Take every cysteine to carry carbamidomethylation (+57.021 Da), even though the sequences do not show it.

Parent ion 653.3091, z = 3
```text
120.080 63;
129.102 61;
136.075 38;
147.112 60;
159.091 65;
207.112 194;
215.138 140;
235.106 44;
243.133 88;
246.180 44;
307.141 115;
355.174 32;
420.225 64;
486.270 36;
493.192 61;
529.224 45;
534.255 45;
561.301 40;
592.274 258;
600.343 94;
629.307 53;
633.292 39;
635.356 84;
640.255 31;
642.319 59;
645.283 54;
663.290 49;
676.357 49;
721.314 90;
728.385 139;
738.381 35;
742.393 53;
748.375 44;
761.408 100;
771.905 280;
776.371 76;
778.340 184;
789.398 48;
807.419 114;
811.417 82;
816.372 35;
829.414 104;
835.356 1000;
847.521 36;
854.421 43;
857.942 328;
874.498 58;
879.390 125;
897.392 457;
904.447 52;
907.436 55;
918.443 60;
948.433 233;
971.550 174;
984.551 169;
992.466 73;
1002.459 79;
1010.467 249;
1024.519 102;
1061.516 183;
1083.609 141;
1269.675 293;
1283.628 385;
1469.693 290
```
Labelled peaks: y1 +K at 147.112 | y2 +C at 307.141 | y3 +L at 420.225 | y5 +GD at 592.274 | y6 +E at 721.314 | y7 +G at 778.340 | y8 +G at 835.356 | y9 +I at 948.433 | y10 +L at 1061.516 | b2 +SF at 235.106 | b4 +EE at 493.192 | b5 +F at 640.255 | b7 +KE at 897.392 | b8 +L at 1010.467 | y1-H2O at 129.102 | b7-H2O at 879.390 | b8-H2O at 992.466 | a2 at 207.112 | int EL-CO at 215.138 | int EL at 243.133 | int EEFK at 534.255 | immonium F at 120.080
Rank 1: SFEEFKELIGGEGDLCK
Certainty: 99%
Calculated mass: 1956.9139 Da; Intensity explained: 48%; Bonds covered: 12 of 16; Source protein: Uncharacterized protein (PPAR00522_LOCUS18889, A0A7S0VPD8); Residues: 383-399; Observed mass: 1956.905 Da

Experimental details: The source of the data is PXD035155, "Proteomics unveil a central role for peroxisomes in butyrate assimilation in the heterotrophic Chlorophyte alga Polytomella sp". In terms of species, the sample is from Polytomella sp. SAG 198.80. Sample conditions: strain: SAG 198.80; material: cells; medium: HAP medium with acetate (1 gC/L); time: exponential growth phase. The peptides result from digestion with trypsin. Recorded on Q Exactive HF.